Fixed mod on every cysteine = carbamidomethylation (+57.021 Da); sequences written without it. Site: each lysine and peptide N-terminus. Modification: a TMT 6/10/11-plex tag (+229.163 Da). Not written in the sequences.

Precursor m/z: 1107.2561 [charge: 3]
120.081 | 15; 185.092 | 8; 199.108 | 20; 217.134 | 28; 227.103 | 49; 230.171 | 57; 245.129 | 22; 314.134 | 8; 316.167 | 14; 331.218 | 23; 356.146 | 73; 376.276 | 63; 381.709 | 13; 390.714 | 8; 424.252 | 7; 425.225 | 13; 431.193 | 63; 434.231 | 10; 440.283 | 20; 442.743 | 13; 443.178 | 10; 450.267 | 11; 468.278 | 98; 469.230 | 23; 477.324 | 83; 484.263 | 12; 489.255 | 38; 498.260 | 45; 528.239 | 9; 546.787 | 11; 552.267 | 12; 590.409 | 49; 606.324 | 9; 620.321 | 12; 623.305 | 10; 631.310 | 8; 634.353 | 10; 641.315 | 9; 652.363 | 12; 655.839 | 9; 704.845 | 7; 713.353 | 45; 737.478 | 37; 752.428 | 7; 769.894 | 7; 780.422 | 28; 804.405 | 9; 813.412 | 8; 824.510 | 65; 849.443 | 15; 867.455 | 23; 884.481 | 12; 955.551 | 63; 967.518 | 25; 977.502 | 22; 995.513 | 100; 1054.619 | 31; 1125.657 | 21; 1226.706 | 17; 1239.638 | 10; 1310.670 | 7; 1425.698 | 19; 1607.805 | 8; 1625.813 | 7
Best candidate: THPSQSQPFADLSPEELTAVMSFLTK [near certain, 99%]
Modified residues: only the fixed ones
Calculated mass: 3318.7212 Da
Precursor mass error: +7.6 ppm
Protein: Amine oxidase [copper-containing] 3 (Aoc3, O70423)
Location: 52-77
Precursor neutral mass: 3318.746 Da
Assigned peaks:
* 120.081 = imm. F
* 185.092 = internal-PS
* 199.108 = internal-PE-CO
* 217.134 = internal-PF-CO
* 227.103 = internal-PE
* 230.171 = whole tag
* 245.129 = internal-PF
* 314.134 = internal-SPE
* 316.167 = internal-PFA
* 331.218 = b1+
* 356.146 = internal-PEE
* 376.276 = y1+
* 381.709 = b5-H2O++
* 390.714 = b5++
* 425.225 = b6-H2O++
* 431.193 = internal-PFAD
* 434.231 = b6++
* 440.283 = a2+
* 443.178 = internal-SPEE
* 450.267 = b2-H2O+
* 468.278 = b2+
* 469.230 = internal-PEEL
* 477.324 = y2+
* 489.255 = b7-H2O++
* 498.260 = b7++
* 528.239 = internal-PSQSQ
* 546.787 = b8++
* 590.409 = y3+
* 620.321 = b9++
* 631.310 = internal-PFADLS
* 634.353 = b4-H2O+
* 641.315 = internal-PEELTA
* 652.363 = b4+
* 655.839 = b10++
* 704.845 = b11-NH3++
* 713.353 = b11++
* 737.478 = y4+
* 752.428 = a5+
* 769.894 = b12++
* 780.422 = b5+
* 804.405 = b13-H2O++
* 813.412 = b13++
* 824.510 = y5+
* 849.443 = b6-H2O+
* 867.455 = b6+
* 955.551 = y6+
* 967.518 = a7+
* 977.502 = b7-H2O+
* 995.513 = b7+
* 1054.619 = y7+
* 1125.657 = y8+
* 1226.706 = y9+
* 1239.638 = b9+
* 1310.670 = b10+
* 1425.698 = b11+
* 1607.805 = b13-H2O+
* 1625.813 = b13+

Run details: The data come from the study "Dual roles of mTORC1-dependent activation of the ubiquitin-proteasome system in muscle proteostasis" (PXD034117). In terms of species, the sample is from Mus musculus. The sample: material: skeletal muscle. Digestion protease: trypsin. Analysis was carried out on Q Exactive HF.